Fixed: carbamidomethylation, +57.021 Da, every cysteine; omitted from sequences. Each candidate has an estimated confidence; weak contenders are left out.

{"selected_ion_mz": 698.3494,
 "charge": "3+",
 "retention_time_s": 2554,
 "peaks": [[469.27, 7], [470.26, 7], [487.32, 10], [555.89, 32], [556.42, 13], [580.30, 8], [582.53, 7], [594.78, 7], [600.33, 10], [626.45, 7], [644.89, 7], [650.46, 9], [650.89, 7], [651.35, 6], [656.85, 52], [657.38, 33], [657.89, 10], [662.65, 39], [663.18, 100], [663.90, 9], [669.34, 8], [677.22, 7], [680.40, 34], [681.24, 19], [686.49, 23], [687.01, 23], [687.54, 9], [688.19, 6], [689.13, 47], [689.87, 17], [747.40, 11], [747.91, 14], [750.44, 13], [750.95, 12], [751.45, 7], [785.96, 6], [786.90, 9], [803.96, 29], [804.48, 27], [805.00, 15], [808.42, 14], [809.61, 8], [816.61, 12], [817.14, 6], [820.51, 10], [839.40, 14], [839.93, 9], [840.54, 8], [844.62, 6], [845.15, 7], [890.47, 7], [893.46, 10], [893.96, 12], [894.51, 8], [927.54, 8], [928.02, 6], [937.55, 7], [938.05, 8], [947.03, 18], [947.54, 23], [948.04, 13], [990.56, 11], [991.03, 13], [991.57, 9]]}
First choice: ISNTAISISDH(+15.99)TALAQFCK
Match confidence: 30%
Could also be: none in contention
Precursor neutral mass: 2092.026 Da
Fragment matches:
469.27,b5-H2O
487.32,b5
600.33,b6
669.34,b7-H2O
747.40,y13++ or b15-H2O++
803.96,y14++
839.40,y15++
893.96,b17++
947.03,y17++
990.56,y18++

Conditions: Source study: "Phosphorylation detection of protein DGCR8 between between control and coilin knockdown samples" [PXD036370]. The sample originates from Homo sapiens. SDS-PAGE band of DGCR8 excised, reduced with DTT, alkylated with iodoacetamide, in-gel trypsin digested; nanoLC C18 90 min gradient; Orbitrap Fusion positive mode DDA, Orbitrap MS1, ion trap CID MS/MS. Sample details: material: DGCR8 protein gel band; genotype: coilin knockdown; extract: in-gel tryptic digest. The digest was prepared with trypsin. The peptide ions were fragmented by CID; the mass spectrometer was Orbitrap Fusion. Fragment masses are of low resolution, good to about 0.5 m/z.